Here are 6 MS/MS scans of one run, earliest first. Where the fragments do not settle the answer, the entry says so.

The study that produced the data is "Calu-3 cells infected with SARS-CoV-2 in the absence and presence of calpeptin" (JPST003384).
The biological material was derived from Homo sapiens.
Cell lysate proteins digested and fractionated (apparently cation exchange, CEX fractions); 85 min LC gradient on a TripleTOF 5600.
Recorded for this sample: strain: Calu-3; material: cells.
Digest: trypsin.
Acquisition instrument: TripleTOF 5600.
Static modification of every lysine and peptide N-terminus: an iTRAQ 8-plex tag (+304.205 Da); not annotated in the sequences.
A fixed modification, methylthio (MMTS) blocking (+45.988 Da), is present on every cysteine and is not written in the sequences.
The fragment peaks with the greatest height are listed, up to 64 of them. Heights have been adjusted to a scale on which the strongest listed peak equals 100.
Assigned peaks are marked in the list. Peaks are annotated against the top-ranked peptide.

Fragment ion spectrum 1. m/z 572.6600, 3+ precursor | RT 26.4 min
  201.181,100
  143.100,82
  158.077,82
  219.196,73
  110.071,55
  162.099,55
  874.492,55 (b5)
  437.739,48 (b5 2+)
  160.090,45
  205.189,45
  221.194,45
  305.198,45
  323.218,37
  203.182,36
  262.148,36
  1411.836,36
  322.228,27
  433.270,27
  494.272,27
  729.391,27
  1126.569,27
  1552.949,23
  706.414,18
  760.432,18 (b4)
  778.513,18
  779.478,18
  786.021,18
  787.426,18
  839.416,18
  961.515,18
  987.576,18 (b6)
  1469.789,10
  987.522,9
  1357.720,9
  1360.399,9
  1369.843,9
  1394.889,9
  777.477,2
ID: RNQGNLYDK [0.80]

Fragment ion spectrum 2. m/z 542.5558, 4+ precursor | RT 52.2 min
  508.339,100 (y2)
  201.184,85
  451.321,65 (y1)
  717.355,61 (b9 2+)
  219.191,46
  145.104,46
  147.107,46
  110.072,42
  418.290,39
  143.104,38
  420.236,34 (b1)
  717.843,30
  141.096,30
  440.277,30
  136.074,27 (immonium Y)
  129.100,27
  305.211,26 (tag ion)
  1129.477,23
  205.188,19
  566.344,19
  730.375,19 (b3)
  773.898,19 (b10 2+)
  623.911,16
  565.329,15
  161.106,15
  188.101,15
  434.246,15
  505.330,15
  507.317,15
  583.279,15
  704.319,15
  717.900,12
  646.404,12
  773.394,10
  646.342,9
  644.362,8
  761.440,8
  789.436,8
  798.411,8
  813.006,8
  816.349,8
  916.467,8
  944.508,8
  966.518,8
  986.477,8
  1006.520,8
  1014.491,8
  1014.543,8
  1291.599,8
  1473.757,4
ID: DYFLFRDGDILGK [0.99]
Modifications: only the fixed ones; Molecular formula: C87[13C]14H155N23[15N]2O27; Monoisotopic mass: 2166.1935 Da; Precursor mass error: +0.3 ppm; Explained intensity: 30%; Order taken from the database: Y2-F3, L4-D9

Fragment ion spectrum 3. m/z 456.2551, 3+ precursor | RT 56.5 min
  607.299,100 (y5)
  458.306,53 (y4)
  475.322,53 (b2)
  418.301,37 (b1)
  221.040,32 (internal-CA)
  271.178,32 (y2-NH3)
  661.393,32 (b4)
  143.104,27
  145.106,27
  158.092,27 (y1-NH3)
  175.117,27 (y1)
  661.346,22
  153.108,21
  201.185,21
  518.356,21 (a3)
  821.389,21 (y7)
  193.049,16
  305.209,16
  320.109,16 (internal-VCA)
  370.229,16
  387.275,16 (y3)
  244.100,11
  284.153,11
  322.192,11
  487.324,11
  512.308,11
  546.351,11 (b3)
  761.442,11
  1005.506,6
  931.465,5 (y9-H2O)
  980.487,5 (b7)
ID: LGADVCAVLR [0.99]
Modifications: only the fixed ones; Molecular formula: C51[13C]7H103N16[15N]O16S2; Monoisotopic mass: 1365.7415 Da; Precursor mass error: +1.4 ppm; Explained intensity: 67%; Order taken from the database: V8-L9

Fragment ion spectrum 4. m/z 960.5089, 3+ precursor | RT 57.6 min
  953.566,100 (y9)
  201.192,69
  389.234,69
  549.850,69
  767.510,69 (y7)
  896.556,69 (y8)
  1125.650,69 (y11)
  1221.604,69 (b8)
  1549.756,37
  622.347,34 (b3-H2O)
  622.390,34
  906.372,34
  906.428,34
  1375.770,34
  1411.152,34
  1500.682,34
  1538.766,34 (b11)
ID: TFSHELSDFGLESTAGEIPVVAIR [0.90]
Modifications: only the fixed ones; Molecular formula: C122[13C]7H203N32[15N]O41; Monoisotopic mass: 2878.5019 Da; Precursor mass error: +1.0 ppm; Explained intensity: 50%; Order taken from the database: T1-D8, F9-L11, E12-S13, T14-A15, I18-R24

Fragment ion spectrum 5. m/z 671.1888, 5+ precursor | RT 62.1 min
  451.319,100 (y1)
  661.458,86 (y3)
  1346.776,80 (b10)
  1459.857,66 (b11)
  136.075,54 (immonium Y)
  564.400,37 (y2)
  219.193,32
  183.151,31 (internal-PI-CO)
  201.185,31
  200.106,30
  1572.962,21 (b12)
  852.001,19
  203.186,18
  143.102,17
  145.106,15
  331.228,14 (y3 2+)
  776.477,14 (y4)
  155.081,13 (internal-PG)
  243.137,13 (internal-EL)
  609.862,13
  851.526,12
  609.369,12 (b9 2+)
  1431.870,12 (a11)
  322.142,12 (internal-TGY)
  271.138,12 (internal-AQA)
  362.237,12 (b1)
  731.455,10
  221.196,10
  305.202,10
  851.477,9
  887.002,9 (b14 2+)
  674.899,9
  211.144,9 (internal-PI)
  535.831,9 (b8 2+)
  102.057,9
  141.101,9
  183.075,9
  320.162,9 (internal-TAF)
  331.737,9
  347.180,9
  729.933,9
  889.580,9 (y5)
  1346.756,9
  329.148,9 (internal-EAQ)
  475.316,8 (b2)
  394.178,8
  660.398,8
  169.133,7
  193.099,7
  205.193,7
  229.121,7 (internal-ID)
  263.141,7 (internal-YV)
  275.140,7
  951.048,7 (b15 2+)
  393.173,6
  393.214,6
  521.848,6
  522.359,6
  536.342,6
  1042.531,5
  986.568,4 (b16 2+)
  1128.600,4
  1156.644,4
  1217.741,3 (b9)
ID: GIIRPGTAFELLEAQAATGYVIDPIK [0.99]
Modifications: only the fixed ones; Molecular formula: C140[13C]14H251N37[15N]2O43; Monoisotopic mass: 3350.9063 Da; Precursor mass error: +0.4 ppm; Explained intensity: 64%; Order taken from the database: I3-A8, E13-A14, A17-V21

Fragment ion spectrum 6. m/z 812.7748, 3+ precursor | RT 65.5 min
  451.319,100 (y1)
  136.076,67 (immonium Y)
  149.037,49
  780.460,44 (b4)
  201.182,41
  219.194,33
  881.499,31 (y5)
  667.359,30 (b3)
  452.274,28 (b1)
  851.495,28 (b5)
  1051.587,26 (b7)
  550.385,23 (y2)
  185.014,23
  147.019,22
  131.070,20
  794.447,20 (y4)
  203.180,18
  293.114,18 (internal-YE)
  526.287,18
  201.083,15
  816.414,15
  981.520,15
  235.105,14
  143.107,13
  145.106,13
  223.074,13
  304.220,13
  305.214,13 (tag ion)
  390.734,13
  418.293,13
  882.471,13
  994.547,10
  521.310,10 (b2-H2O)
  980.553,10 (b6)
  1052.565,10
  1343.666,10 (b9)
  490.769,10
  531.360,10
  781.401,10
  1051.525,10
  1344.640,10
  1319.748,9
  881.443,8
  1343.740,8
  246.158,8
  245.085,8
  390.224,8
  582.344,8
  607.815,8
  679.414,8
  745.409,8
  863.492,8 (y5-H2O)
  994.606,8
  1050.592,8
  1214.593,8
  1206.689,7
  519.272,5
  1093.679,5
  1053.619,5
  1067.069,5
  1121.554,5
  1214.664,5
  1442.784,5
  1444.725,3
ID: FSQLAEAYEVLSDEVK [0.99]
Modifications: only the fixed ones; Molecular formula: C96[13C]14H174N24[15N]2O35; Monoisotopic mass: 2435.3045 Da; Precursor mass error: -0.8 ppm; Explained intensity: 44%; Order taken from the database: S2-Q3, Y8-E9, V10-L11, D13-E14